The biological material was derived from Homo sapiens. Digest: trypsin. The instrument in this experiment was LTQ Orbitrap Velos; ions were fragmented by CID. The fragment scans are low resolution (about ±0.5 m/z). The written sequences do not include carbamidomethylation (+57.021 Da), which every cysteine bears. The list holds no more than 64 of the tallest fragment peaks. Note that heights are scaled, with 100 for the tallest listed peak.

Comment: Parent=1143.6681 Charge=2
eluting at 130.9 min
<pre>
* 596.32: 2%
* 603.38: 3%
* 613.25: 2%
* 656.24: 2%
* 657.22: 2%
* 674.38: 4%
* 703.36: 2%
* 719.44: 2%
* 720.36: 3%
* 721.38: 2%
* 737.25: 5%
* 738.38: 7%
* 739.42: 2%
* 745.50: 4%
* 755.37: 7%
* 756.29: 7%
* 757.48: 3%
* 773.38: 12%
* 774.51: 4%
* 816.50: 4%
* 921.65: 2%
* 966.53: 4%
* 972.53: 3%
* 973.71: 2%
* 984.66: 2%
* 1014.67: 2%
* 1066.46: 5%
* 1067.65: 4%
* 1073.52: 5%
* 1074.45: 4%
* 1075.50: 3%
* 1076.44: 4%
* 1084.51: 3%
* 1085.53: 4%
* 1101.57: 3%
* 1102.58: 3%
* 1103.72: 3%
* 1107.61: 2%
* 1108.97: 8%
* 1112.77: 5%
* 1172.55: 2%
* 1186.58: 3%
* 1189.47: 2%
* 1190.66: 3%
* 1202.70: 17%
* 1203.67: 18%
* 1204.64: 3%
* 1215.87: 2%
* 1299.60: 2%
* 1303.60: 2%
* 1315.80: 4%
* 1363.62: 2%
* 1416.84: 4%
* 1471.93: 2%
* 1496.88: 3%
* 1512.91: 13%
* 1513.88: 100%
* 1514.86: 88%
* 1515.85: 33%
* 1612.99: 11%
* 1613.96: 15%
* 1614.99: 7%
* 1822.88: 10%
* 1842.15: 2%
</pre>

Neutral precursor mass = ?
2285.322 Da, from (m/z − 1.00728) × 2.

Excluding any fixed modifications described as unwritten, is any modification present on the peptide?
Yes, it bears a SILAC label on K23.

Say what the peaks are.
y(5)	603.38
y(7) +AA	745.50
y(8) +A	816.50
y(10) +GV	972.53
y(11) +E	1101.57
y(12) +T	1202.70
y(13) +I	1315.80
y(14) +T	1416.84
y(15) +P	1513.88
y(16) +V	1612.99
y(18) +TQ	1842.15
y(18)^2	921.65
b(8)	773.38
b(11) +PTI	1084.51
y(15)-NH3	1496.88
b(7)-H2O	656.24
b(7)-NH3	657.22
b(8)-H2O	755.37
b(8)-NH3	756.29
b(11)-H2O	1066.46
b(8) isotope	774.51
y(10) isotope	973.71
y(15) isotope	1514.86

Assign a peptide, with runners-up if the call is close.
AASQSTQVPTITEGVAAALLLLK(+4)
Confidence: near certain, 99%
Runners-up: none found

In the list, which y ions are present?
y5, y7, y8, y10, y11, y12, y13, y14, y15, y16 and y18.